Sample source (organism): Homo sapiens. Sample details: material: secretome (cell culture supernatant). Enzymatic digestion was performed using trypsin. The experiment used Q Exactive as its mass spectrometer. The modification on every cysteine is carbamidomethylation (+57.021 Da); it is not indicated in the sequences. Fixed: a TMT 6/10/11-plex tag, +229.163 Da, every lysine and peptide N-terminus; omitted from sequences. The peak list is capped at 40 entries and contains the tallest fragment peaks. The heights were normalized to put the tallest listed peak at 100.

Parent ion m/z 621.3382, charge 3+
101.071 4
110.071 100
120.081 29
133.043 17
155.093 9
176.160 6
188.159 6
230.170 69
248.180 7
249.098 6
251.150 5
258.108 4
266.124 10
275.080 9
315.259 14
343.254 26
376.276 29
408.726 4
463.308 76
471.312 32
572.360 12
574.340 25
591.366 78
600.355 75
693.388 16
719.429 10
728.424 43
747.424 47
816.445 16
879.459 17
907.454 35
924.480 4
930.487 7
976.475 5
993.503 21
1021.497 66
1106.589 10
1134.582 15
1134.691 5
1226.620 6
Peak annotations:
  376.276 y1
  463.308 y2
  591.366 y3
  728.424 y4
  343.254 b1
  471.312 b2
  600.355 b3
  747.424 b4
  907.454 b5
  1021.497 b6
  1134.582 b7
  574.340 y3-NH3
  315.259 a1
  572.360 a3
  719.429 a4
  879.459 a5
  993.503 a6
  1106.589 a7
  251.150 internal LH
  258.108 internal QE
  266.124 internal HQ
  275.080 internal CN
  101.071 imm Q
  110.071 imm H
  120.081 imm F
  133.043 imm C(cam)
  230.170 tag ion
Suggested sequence: IQEFCNLHQSK [99%]
Mods: only the fixed ones; Elemental formula: C76[13C]8H134N20[15N]2O23S; Calculated monoisotopic mass: 1860.9922 Da; Intensity explained: 90%; Bond coverage: 10 of 10; Source protein: Cytosolic Fe-S cluster assembly factor NUBP1 (NUBP1, P53384); Taxon: Homo sapiens; Order taken from the database: none